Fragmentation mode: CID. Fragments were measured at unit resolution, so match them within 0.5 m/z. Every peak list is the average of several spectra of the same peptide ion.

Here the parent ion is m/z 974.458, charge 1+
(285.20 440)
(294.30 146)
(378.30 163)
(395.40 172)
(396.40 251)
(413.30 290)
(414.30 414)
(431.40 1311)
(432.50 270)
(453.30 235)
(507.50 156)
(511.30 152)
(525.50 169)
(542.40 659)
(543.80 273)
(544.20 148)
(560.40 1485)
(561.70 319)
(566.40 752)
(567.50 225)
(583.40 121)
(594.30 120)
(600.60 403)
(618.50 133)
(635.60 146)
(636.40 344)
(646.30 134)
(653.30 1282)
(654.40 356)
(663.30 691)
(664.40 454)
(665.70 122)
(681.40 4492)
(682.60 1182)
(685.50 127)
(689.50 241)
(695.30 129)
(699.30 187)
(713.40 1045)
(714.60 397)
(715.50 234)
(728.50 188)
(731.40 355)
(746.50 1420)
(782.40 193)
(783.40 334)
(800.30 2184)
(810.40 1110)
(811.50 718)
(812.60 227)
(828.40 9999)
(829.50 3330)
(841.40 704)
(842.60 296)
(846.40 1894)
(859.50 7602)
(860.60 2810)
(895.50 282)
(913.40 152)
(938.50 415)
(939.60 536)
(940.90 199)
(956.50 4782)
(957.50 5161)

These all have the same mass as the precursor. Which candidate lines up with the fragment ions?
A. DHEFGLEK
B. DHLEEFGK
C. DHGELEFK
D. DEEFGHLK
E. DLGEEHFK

Choice E (DLGEEHFK).

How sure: 99%
Fragment assignments:
m/z 828.40: b7
m/z 859.50: y7
m/z 957.50: parent-NH3
m/z 956.50: parent-H2O
m/z 681.40: b6
m/z 829.50: b7 iso1
m/z 860.60: y7 iso1
m/z 560.40: y4
m/z 746.50: y6
m/z 431.40: y3
m/z 653.30: a6
m/z 682.60: b6 iso1
m/z 810.40: b7-H2O
m/z 811.50: b7-H2O iso1
m/z 432.50: y3 iso1